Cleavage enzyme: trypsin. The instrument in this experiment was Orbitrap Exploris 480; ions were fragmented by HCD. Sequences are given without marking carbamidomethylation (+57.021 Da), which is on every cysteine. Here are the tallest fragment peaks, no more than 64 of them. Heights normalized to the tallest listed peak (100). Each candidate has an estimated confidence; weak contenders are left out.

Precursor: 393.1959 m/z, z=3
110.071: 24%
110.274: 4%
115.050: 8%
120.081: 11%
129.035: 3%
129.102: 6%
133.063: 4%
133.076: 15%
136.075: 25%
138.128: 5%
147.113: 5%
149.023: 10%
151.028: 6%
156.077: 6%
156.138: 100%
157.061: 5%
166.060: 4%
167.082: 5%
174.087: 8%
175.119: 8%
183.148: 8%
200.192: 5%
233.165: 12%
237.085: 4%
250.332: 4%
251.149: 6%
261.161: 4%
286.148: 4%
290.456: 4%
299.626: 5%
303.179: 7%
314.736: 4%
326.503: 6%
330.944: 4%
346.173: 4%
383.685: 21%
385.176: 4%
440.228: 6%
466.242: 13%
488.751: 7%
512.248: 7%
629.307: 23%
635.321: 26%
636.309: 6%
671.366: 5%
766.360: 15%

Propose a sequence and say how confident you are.
NSPLHYYQR, secure

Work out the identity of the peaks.
  110.071 imm(H)
  136.075 imm(Y)
  174.087 a2
  175.119 y1
  286.148 y2-17
  303.179 y2
  383.685 y5(2+)
  440.228 y6(2+)
  466.242 y3
  488.751 y7(2+)
  629.307 y4
  766.360 y5

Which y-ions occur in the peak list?
y1, y2, y3, y4, y5, y6 and y7.

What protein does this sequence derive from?
Transmembrane protein 45B (TMEM45B, Q96B21), residues 36 to 44.

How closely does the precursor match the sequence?
We calculate m/z 393.1965, so the error is -1.5 ppm.